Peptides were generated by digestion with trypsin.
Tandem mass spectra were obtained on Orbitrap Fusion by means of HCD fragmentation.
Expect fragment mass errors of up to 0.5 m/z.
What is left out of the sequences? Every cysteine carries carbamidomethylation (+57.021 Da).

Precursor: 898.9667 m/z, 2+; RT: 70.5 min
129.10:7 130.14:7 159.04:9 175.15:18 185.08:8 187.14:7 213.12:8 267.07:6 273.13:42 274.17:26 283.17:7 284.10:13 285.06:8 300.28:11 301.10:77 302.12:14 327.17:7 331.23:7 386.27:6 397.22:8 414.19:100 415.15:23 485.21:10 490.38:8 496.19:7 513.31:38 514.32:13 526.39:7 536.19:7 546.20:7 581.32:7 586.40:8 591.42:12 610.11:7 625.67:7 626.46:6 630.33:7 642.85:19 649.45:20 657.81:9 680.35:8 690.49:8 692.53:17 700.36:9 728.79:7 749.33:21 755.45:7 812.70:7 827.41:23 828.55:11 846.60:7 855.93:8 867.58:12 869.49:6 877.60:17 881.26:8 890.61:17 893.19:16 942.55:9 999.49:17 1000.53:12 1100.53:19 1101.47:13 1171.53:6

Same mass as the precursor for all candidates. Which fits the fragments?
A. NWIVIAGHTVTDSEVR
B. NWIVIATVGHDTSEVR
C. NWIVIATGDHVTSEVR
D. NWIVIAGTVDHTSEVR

Best fit: C
Totals of matched b and y ions: 14 for A, 16 for B, 19 for C and 17 for D.

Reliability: 99%
Assigned peaks: {"159.04": "W immonium", "175.15": "y1", "273.13": "a2", "274.17": "y2", "283.17": "b2-H2O", "284.10": "b2-NH3", "301.10": "b2", "397.22": "b3-NH3", "414.19": "b3", "415.15": "b3 13C", "485.21": "a4", "490.38": "y4", "496.19": "b4-NH3", "513.31": "b4", "514.32": "b4 13C", "586.40": "y11++", "591.42": "y5", "642.85": "y12++", "680.35": "b6-NH3", "690.49": "y6", "692.53": "y13++", "827.41": "y7", "828.55": "y7 13C", "942.55": "y8", "999.49": "y9", "1000.53": "y9 13C", "1100.53": "y10", "1101.47": "y10 13C", "1171.53": "y11"}